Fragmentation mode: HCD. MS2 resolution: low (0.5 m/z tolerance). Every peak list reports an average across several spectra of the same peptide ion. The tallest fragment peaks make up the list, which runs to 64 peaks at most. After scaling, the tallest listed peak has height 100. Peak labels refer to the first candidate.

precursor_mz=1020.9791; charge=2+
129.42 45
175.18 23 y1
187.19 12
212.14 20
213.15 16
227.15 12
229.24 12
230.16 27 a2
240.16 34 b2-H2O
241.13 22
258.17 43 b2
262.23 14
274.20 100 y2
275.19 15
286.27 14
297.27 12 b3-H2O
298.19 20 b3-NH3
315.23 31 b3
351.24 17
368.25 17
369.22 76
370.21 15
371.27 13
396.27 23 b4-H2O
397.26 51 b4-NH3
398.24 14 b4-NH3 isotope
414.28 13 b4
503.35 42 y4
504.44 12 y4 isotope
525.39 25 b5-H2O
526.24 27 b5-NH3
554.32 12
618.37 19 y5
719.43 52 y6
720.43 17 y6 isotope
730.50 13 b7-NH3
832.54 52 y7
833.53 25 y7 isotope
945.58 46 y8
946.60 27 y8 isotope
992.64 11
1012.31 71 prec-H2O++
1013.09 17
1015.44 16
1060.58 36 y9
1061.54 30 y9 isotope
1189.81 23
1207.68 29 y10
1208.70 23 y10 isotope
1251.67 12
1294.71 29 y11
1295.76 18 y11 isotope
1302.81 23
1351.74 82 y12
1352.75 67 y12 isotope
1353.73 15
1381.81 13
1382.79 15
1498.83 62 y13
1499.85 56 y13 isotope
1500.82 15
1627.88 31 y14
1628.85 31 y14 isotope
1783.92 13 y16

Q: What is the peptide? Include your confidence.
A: QEGVEFGSFDILTDNDVR
P(correct): 0.99
Alternative assignments: nothing close

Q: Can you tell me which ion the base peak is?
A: m/z 274.20 represents y2, namely the last 2 residues (VR), charge 1+.

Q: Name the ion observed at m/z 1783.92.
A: Assignment for m/z 1783.92: y16, i.e. the last 16 residues (GVEFGSFDILTDNDVR), charge 1+.

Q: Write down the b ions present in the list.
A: b2, b3 and b4.